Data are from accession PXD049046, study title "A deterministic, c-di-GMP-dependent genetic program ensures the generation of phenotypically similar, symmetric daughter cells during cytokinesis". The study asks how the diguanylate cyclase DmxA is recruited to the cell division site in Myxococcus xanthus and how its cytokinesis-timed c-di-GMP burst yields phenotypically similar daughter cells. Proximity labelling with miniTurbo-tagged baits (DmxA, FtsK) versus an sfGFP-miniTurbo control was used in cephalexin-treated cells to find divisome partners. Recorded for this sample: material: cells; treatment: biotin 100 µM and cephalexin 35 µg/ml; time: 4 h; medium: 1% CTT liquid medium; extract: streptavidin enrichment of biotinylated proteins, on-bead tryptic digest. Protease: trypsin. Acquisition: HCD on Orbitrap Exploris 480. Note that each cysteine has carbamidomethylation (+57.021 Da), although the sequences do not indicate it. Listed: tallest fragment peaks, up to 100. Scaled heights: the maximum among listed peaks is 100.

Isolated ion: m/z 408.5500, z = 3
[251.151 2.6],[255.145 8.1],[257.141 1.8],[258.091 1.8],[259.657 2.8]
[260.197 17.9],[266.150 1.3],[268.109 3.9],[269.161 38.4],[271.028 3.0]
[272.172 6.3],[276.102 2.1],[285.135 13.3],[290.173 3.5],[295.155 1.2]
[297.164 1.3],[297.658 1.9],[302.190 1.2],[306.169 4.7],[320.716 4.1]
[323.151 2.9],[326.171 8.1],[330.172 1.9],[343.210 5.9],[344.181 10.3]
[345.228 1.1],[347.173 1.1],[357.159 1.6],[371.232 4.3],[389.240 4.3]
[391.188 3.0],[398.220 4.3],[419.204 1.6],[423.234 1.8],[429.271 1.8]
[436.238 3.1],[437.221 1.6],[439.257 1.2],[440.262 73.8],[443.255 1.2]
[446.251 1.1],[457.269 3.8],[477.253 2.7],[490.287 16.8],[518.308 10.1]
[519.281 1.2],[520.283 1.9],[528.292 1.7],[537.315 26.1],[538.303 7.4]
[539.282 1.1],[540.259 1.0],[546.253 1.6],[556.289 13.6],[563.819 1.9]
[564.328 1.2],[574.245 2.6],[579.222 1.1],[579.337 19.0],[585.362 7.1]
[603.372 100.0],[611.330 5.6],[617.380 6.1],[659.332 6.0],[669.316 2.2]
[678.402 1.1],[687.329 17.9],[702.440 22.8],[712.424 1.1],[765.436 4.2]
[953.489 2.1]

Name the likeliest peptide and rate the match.
FHLTGMPPAPR, 0.99

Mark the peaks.
272.172 y2 | 343.210 y3 | 440.262 y4 | 537.315 y5 | 269.161 y5++ | 285.135 b2 | 398.220 b3 | 556.289 b5 | 687.329 b6 | 255.145 y2-NH3 | 423.234 y4-NH3 | 326.171 y6-NH3++ | 669.316 b6-H2O | 257.141 a2 | 528.292 a5 | 659.332 a6 | 251.151 int HL | 266.150 int PPA

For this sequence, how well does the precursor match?
The theoretical value, m/z 408.5500, yields a relative error of +0.1 ppm.

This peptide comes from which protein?
Chaperone protein DnaK (dnaK, A0AAE6KSK2), residues 450 to 460.